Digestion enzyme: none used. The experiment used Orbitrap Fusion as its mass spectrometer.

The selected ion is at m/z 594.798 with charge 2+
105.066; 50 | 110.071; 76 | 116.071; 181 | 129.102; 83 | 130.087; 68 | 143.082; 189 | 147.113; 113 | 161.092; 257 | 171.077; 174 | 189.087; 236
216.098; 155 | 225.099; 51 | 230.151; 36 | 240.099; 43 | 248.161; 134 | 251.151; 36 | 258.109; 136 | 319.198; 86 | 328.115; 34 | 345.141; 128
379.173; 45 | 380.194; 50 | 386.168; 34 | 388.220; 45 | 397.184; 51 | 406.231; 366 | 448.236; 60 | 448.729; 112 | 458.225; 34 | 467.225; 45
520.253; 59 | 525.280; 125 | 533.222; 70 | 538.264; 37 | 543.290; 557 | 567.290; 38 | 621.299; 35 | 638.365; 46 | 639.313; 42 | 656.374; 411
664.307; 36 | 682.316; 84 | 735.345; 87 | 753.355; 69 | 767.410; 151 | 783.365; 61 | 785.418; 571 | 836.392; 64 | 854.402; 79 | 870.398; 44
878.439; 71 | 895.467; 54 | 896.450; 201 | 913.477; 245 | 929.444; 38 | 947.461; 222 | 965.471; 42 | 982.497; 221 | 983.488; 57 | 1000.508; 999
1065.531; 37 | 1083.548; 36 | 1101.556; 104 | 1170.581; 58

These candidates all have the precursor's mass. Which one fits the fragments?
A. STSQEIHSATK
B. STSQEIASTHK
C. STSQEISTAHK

A

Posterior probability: 0.99
Fragment annotation: imm(H) = 110.071, y1-H2O = 129.102, y1-NH3 = 130.087, y1 = 147.113, a2 = 161.092, b2-H2O = 171.077, b2 = 189.087, SQ internal = 216.098, HS internal = 225.099, y2-H2O = 230.151, y2 = 248.161, IH internal = 251.151, b3-H2O = 258.109, y3 = 319.198, SQE internal = 345.141, EIH internal = 380.194, b4-H2O = 386.168, y4-H2O = 388.220, HSAT internal = 397.184, y4 = 406.231, y8-H2O 2+ = 448.236, y8-NH3 2+ = 448.729, SQEI internal = 458.225, EIHS internal = 467.225, y5-H2O = 525.280, b5 = 533.222, y5 = 543.290, y6-H2O = 638.365, y6 = 656.374, y7-H2O = 767.410, b7 = 783.365, y7 = 785.418, b8 = 870.398, y8-H2O = 895.467, y8-NH3 = 896.450, y8 = 913.477, y9-H2O = 982.497, y9-NH3 = 983.488, y9 = 1000.508, y10-H2O = 1083.548, y10 = 1101.556